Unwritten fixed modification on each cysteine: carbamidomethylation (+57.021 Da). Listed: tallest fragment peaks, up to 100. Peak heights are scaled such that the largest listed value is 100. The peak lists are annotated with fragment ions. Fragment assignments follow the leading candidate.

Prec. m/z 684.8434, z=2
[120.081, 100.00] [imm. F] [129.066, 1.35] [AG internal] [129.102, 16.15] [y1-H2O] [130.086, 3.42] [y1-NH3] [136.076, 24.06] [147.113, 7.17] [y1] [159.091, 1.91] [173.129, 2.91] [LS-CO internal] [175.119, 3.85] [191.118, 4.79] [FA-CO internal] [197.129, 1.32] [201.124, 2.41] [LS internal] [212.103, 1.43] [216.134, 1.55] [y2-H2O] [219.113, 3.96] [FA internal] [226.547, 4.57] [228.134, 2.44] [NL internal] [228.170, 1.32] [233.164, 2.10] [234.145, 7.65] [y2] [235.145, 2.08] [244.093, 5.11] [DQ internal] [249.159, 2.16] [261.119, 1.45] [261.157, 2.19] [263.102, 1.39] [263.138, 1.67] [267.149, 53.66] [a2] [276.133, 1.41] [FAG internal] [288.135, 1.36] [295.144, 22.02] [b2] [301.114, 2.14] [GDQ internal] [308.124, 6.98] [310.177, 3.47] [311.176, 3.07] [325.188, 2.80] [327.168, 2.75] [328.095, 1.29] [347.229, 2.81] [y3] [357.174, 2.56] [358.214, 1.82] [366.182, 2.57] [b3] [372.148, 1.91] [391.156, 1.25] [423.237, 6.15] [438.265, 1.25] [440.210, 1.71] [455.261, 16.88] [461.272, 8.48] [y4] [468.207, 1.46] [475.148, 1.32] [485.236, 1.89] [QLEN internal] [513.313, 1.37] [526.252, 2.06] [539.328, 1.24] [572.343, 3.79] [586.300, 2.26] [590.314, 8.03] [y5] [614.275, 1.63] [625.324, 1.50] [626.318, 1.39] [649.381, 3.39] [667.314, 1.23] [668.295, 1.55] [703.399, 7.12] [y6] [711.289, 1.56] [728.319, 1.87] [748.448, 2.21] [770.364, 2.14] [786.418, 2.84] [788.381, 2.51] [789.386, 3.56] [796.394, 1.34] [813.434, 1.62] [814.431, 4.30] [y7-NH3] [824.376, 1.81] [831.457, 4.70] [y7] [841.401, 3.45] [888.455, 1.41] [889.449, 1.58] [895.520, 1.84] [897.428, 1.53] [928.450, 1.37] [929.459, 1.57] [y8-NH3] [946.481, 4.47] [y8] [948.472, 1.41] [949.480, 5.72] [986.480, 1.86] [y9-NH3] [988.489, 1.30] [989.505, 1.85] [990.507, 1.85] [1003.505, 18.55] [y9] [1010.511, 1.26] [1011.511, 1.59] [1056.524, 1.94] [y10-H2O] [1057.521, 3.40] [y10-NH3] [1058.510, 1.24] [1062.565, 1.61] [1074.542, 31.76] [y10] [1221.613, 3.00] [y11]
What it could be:
1. FFAGDQLENLSK | 99%
Mods: none; Elemental formula: C62H93N15O20; Mass error: +0.1 ppm; Intensity explained: 66%; Protein: Large ribosomal subunit protein uL10 (rplJ, H9UF11); Location: 124-135

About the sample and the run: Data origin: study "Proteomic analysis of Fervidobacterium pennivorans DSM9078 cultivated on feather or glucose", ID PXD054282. Derived from Fervidobacterium pennivorans DSM 9078. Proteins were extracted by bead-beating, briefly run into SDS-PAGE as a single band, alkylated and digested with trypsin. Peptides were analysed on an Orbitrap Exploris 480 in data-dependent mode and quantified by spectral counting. Recorded for this sample: strain: DSM 9078; genome: CP003260. Digestion enzyme: trypsin. Instrument: Orbitrap Exploris 480.